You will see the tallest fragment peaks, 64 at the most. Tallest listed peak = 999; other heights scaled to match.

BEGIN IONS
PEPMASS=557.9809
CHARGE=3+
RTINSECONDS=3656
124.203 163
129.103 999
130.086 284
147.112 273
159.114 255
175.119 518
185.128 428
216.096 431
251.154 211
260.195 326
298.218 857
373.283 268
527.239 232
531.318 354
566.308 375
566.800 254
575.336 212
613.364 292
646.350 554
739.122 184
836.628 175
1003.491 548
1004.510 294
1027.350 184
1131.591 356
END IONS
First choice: VSQIIKDELDEVKR
How sure: 0.90
Modifications: none
Monoisotopic mass: 1670.9203 Da
Mass error: +0.3 ppm
Intensity explained: 33%
Source protein: DNA gyrase subunit A (gyrA, P72524)
Species: Streptococcus pneumoniae
What each peak is:
y1: 175.119
y4: 531.318
y5: 646.350
y8: 1003.491
y9: 1131.591
y9²⁺: 566.308
a2: 159.114

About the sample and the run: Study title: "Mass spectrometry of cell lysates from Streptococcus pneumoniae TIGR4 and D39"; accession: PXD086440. The study's record names Streptococcus pneumoniae TIGR4 and Streptococcus pneumoniae D39. Sample details: strain: TIGR4; genotype: wild type; material: cell lysate; extract: size-exclusion fractions 4-5, >10 kDa, SDS-PAGE band. The enzyme used for digestion was trypsin. Note that the instrument was Q Exactive HF.